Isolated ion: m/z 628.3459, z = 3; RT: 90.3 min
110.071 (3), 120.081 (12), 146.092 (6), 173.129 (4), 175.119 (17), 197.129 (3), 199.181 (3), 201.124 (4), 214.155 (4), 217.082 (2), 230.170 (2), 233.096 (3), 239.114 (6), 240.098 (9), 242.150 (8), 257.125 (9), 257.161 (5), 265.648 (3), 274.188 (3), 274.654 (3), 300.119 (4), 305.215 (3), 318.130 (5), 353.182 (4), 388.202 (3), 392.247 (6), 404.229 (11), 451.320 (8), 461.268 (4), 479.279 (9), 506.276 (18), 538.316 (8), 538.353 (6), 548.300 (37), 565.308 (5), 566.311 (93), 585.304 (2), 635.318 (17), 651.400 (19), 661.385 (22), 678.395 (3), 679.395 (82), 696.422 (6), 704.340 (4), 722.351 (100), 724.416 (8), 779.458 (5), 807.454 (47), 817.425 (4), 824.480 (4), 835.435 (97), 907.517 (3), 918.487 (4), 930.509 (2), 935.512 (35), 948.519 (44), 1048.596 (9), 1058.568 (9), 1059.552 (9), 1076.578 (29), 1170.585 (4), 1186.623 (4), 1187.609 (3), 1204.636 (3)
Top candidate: [TMTpro]-SSSLQQLISETMVR (prob. 99%)
Modifications: a TMTpro tag on the N-terminus; Molecular formula: C73[13C]7H140N20[15N]2O27S; Monoisotopic mass: 1882.0155 Da; Precursor mass error: +0.2 ppm; Explained intensity: 88%; Bond coverage: 12 of 13; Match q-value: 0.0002; Protein: Ryanodine receptor 2 (Ryr2, B0LPN4); Residues: 2047-2060; Residues whose order the peaks leave open: T11-M12
Fragment ions:
* 175.119 = y1
* 274.188 = y2
* 506.276 = y4
* 635.318 = y5
* 722.351 = y6
* 835.435 = y7
* 948.519 = y8
* 1076.578 = y9
* 1204.636 = y10
* 392.247 = b1
* 479.279 = b2
* 566.311 = b3
* 679.395 = b4
* 807.454 = b5
* 935.512 = b6
* 1048.596 = b7
* 257.161 = y2-NH3
* 388.202 = y3-NH3
* 704.340 = y6-H2O
* 817.425 = y7-H2O
* 930.509 = y8-H2O
* 1058.568 = y9-H2O
* 1059.552 = y9-NH3
* 1186.623 = y10-H2O
* 1187.609 = y10-NH3
* 461.268 = b2-H2O
* 548.300 = b3-H2O
* 661.385 = b4-H2O
* 918.487 = b6-NH3
* 538.316 = a3
* 651.400 = a4
* 779.458 = a5
* 907.517 = a6
* 173.129 = int. SL-CO
* 201.124 = int. SL
* 214.155 = int. LQ-CO
* 217.082 = int. SE
* 233.096 = int. TM
* 242.150 = int. LQ
* 257.125 = int. QQ
* 300.119 = int. SET-H2O
* 318.130 = int. SET
* 305.215 = cleaved tag

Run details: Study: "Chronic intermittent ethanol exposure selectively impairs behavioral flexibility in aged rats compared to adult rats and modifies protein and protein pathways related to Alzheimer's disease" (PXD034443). organism=Rattus norvegicus. The sample: material: hippocampus; time: young adult (8 weeks old at start); tmt mix: ethanol gavage and water gavage rats; fraction: 10. The proteins underwent trypsin digestion. Measured on Q Exactive HF.